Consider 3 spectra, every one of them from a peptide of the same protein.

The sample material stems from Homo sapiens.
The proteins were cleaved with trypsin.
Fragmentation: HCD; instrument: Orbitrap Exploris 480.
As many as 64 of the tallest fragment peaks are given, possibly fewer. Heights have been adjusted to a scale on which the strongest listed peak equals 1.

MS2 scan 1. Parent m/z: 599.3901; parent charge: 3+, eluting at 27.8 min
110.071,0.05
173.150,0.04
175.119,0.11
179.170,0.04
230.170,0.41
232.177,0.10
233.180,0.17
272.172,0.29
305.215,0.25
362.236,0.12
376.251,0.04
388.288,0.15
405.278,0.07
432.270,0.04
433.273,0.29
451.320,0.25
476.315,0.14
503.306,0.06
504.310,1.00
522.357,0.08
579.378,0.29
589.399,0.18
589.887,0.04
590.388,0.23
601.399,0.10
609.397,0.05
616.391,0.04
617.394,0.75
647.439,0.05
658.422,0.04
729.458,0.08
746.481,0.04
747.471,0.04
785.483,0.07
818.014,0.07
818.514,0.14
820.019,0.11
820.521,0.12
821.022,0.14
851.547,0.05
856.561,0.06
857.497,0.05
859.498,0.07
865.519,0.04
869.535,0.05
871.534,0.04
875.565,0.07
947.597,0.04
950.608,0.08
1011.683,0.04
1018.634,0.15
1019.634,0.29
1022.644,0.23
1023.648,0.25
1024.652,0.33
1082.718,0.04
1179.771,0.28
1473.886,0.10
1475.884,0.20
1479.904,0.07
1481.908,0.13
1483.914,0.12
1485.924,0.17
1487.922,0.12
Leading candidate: [TMTpro]-GAAIPAK[TMTpro]GAK[TMTpro], 99%
Peak assignments: 451.320 (y1 +K[TMTpro]) | 522.357 (y2 +A) | 579.378 (y3 +G) | 1011.683 (y4 +K[TMTpro]) | 1082.718 (y5 +A) | 1179.771 (y6 +P) | 590.388 (y6(2+)) | 362.236 (b1 +[TMTpro]-G) | 433.273 (b2 +A) | 504.310 (b3 +A) | 617.394 (b4 +I) | 785.483 (b6 +PA) | 609.397 (b7(2+) +K[TMTpro]) | 405.278 (a2) | 476.315 (a3) | 589.399 (a4) | 601.399 (int. PAK[TMTpro]) | 658.422 (int. PAK[TMTpro]G) | 729.458 (int. PAK[TMTpro]GA) | 305.215 (whole tag)

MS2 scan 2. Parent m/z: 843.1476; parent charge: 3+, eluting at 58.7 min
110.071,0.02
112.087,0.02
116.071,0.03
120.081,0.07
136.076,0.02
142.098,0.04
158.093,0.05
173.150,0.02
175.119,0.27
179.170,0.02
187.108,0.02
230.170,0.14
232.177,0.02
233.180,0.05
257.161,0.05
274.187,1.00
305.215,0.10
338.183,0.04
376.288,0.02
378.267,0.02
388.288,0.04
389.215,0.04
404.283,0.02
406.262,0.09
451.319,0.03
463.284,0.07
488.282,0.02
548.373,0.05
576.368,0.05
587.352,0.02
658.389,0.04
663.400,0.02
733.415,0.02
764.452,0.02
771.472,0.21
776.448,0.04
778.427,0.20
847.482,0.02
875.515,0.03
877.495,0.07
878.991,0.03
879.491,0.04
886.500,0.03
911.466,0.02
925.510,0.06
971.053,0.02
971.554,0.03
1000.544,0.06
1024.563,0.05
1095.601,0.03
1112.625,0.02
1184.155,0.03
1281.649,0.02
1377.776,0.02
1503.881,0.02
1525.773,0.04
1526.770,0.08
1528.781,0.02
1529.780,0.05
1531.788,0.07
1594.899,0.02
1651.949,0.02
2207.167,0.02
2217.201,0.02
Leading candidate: [TMTpro]-TGISDVFAK[TMTpro]NDLAVVDVR, 99%
Peak assignments: 175.119 (y1 +R) | 274.187 (y2 +V) | 389.215 (y3 +D) | 488.282 (y4 +V) | 587.352 (y5 +V) | 658.389 (y6 +A) | 771.472 (y7 +L) | 886.500 (y8 +D) | 1000.544 (y9 +N) | 1503.881 (y11 +AK[TMTpro]) | 875.515 (y13(2+) +VF) | 406.262 (b1 +[TMTpro]-T) | 463.284 (b2 +G) | 576.368 (b3 +I) | 663.400 (b4 +S) | 778.427 (b5 +D) | 877.495 (b6 +V) | 1024.563 (b7 +F) | 1095.601 (b8 +A) | 764.452 (b9(2+) +K[TMTpro]) | 878.991 (b11(2+) +ND) | 971.053 (b13(2+) +LA) | 158.093 (y1-NH3) | 257.161 (y2-NH3) | 378.267 (a1) | 548.373 (a3) | 733.415 (int. AK[TMTpro]ND) | 112.087 (imm. R-NH3) | 120.081 (imm. F) | 305.215 (whole tag) | 879.491 (b11(2+) isotope) | 971.554 (b13(2+) isotope)

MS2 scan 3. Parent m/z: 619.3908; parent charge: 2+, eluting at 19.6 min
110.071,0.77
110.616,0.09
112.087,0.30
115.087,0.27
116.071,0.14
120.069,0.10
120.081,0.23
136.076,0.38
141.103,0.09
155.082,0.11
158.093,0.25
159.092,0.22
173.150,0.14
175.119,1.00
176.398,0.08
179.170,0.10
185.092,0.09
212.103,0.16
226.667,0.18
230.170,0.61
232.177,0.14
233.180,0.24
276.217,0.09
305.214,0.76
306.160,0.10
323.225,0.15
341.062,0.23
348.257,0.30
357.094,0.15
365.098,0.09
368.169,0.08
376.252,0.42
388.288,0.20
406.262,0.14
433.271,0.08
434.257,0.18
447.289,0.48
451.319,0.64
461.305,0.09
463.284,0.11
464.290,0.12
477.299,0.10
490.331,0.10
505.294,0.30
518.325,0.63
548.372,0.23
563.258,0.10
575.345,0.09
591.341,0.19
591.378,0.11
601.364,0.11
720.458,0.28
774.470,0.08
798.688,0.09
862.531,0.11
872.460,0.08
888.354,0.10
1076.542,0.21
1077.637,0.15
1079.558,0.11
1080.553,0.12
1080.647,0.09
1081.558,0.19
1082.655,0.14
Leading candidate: [TMTpro]-AAATPAK[TMTpro], 85%
Peak assignments: 451.319 (y1 +K[TMTpro]) | 720.458 (y4 +TPA) | 862.531 (y6 +AA) | 376.252 (b1 +[TMTpro]-A) | 447.289 (b2 +A) | 518.325 (b3 +A) | 774.470 (y5-NH3) | 601.364 (b4-H2O) | 348.257 (a1) | 490.331 (a3) | 305.214 (whole tag)

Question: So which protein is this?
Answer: Nucleolin (NCL, P19338).

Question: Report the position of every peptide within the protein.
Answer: AAATPAK (89-95), GAAIPAKGAK (126-135), TGISDVFAKNDLAVVDVR (325-342).

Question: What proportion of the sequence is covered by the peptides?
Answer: Of the 710 residues in the protein, the peptides cover 35, or 5%.